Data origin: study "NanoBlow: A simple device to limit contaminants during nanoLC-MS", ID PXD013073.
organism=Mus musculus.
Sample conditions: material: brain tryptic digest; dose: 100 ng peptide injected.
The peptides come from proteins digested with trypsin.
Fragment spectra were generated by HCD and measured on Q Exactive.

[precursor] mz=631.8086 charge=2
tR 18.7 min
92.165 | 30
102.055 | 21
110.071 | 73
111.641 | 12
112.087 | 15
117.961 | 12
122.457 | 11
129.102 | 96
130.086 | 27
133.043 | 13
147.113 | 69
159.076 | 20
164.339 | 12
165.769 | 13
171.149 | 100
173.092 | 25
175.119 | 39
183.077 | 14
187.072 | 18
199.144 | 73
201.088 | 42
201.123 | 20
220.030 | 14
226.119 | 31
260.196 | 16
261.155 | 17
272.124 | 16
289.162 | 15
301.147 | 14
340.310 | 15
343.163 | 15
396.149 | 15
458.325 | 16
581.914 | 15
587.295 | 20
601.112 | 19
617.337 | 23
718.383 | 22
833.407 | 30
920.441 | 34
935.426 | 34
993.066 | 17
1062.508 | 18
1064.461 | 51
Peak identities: 102.055: a1, 112.087: imm R-NH3, 173.092: a2, 175.119: y1, 183.077: b2-H2O, 201.088: b2, 272.124: b3, 289.162: y2, 343.163: b4, 617.337: y5, 718.383: y6, 833.407: y7, 920.441: y8, 1062.508: y10
Shortlist:
  EAAASN[+0.9840]TNTLNR, probability 99%
PTMs: deamidation on N6
Theoretical neutral mass: 1261.5899 Da
Explained intensity: 27%
Cleavages seen: 8 of 11
Protein's organism: Mus musculus
Precursor neutral mass: 1261.603 Da
Residues the ladder does not order: E1-A2, N8-L10